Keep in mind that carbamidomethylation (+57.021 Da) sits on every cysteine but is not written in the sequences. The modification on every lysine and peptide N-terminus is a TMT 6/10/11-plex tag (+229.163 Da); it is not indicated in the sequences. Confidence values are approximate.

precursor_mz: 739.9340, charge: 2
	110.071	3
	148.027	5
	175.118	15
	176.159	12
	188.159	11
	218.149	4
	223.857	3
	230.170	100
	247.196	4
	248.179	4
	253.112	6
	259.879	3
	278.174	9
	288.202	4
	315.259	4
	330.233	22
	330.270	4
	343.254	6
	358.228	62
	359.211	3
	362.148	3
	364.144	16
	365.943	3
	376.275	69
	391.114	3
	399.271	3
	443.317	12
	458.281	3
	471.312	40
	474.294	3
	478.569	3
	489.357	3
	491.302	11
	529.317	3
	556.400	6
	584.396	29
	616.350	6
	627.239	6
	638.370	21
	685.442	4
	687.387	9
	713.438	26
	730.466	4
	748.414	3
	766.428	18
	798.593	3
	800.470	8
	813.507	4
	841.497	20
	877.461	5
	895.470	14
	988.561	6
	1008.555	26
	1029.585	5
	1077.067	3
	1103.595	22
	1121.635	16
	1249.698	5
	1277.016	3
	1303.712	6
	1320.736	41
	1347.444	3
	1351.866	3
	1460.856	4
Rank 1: QLLEQFDK
Chance of being right: 99%
Molecular formula: C62[13C]8H113N13[15N]2O19
Precursor mass error: -0.8 ppm
Share of listed intensity explained: 68%
Bonds covered: 7 of 7
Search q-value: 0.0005
Organism: Mus musculus
Measured neutral mass: 1477.853 Da
Assignments: 230.170 (intact tag), 330.233 (a1), 358.228 (b1), 376.275 (y1), 443.317 (a2), 471.312 (b2), 491.302 (y2), 556.400 (a3), 584.396 (b3), 638.370 (y3), 685.442 (a4), 713.438 (b4), 748.414 (y4-H2O), 766.428 (y4), 813.507 (a5), 841.497 (b5), 877.461 (y5-H2O), 895.470 (y5), 988.561 (b6), 1008.555 (y6), 1103.595 (b7), 1121.635 (y7)

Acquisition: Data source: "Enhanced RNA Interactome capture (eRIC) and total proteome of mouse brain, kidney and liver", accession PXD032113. Taxon: Mus musculus. Conditions of this sample: strain: C57BL/6J; genotype: wild type. Digest: trypsin. The instrument in this experiment was Orbitrap Fusion Lumos.